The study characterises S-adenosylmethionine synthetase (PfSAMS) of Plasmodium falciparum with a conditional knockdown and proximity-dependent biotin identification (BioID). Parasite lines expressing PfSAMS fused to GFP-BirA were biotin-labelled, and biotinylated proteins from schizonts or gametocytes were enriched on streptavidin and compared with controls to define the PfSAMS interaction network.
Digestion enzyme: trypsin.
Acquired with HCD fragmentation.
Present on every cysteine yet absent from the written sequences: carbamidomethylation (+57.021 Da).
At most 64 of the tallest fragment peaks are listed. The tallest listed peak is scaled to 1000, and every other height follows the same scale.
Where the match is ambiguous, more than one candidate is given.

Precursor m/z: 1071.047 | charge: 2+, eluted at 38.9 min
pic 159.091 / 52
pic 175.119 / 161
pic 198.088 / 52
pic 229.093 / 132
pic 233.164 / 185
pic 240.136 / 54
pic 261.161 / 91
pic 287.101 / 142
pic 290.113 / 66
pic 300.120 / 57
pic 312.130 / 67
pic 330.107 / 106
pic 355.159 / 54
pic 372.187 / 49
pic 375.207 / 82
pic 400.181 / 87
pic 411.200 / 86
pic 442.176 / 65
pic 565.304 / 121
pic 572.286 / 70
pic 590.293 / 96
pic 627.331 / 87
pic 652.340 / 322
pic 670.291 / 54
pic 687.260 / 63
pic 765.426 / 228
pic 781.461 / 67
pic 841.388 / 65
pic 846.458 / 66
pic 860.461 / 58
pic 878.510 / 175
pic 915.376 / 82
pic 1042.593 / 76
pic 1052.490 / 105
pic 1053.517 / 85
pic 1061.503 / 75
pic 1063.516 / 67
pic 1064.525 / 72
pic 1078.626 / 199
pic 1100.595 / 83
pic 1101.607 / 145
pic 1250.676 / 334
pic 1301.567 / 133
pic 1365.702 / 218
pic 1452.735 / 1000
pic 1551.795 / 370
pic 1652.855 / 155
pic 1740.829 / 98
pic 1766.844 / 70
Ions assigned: 175.119 (y1+), 565.304 (y4+), 652.340 (y5+), 765.426 (y6+), 878.510 (y7+), 1078.626 (y9+), 1250.676 (y11+), 1365.702 (y12+), 1452.735 (y13+), 1551.795 (y14+), 1652.855 (y15+), 261.161 (b2+), 375.207 (b3+), 590.293 (b5+), 572.286 (b5-H2O+), 233.164 (a2+), 229.093 (internal-NN)
Ranked matches:
#1 IFNNTVSDGDSLLLSNLYR (99%)
Modified residues: none; Elemental formula: C94H149N25O32; Explained intensity: 61%; Cleavages seen: 13 of 18; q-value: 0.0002